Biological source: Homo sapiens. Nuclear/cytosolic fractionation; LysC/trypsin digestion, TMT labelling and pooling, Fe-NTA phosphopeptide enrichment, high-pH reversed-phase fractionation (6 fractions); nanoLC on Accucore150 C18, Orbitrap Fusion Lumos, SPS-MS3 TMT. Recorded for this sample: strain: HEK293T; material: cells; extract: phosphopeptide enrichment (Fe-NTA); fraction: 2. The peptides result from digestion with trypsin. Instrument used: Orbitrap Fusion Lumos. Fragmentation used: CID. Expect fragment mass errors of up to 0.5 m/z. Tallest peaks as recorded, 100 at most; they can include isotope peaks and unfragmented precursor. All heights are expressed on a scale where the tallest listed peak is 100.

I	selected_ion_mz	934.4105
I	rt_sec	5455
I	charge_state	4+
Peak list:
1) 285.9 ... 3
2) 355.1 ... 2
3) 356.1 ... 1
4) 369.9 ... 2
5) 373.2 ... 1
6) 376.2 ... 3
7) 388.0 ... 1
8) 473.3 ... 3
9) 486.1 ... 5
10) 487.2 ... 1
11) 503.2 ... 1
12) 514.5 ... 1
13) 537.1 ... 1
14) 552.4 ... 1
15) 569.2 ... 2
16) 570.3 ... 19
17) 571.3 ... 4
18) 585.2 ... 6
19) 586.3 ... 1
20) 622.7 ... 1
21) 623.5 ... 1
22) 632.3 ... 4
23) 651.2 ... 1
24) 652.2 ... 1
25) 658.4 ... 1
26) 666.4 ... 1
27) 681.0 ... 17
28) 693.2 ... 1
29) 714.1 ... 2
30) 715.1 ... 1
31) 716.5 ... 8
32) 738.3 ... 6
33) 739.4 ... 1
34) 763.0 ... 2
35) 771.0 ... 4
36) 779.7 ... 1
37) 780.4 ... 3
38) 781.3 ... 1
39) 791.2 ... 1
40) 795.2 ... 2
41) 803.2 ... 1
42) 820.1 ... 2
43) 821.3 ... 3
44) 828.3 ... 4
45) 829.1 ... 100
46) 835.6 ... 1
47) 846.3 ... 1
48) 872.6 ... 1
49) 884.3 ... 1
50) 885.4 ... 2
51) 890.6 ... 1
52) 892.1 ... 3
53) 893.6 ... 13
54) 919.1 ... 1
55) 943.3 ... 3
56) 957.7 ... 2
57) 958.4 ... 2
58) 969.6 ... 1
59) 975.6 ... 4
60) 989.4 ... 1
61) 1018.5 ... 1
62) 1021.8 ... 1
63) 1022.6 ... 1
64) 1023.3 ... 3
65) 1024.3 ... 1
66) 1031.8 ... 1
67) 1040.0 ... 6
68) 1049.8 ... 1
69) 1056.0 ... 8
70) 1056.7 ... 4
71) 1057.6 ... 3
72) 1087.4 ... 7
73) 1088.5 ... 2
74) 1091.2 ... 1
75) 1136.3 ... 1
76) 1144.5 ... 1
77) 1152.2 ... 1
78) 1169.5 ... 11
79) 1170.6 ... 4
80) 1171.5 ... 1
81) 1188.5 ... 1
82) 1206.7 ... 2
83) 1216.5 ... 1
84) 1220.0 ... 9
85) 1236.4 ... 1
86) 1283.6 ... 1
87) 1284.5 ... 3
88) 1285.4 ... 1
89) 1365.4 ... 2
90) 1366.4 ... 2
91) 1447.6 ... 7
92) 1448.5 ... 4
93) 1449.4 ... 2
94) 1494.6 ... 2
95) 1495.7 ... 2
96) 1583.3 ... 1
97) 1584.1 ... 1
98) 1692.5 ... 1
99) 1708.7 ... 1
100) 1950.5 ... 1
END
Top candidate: (ac)-AEQDVENDLLDYDEEEEPQAPQEST(ph)PAPPK(tmt), 0.60; or (ac)-AEQDVENDLLDYDEEEEPQAPQES(ph)TPAPPK(tmt), 0.40
Too few site-determining ions to place the modification firmly.
From protein: ATP-dependent RNA helicase DDX39A (DDX39A, O00148); Organism: Homo sapiens; Precursor neutral mass: 3733.613 Da
Peak labels for the first candidate: 376.2 = y1, 473.3 = y2, 570.3 = y3, 285.9 = y3(2+), 738.3 = y5, 681.0 = y10(2+), 716.5 = y11(2+), 829.1 = y13(2+), 893.6 = y14(2+), 958.4 = y15(2+), 486.1 = b4, 585.2 = b5, 714.1 = b6, 828.3 = b7, 943.3 = b8, 1169.5 = b10, 1284.5 = b11, 1447.6 = b12, 975.6 = b16(2+), 1040.0 = b17(2+), 487.2 = b4+i, 571.3 = y3+i, 586.3 = b5+i, 715.1 = b6+i, 739.4 = y5+i, 1170.6 = b10+i, 1285.4 = b11+i, 1448.5 = b12+i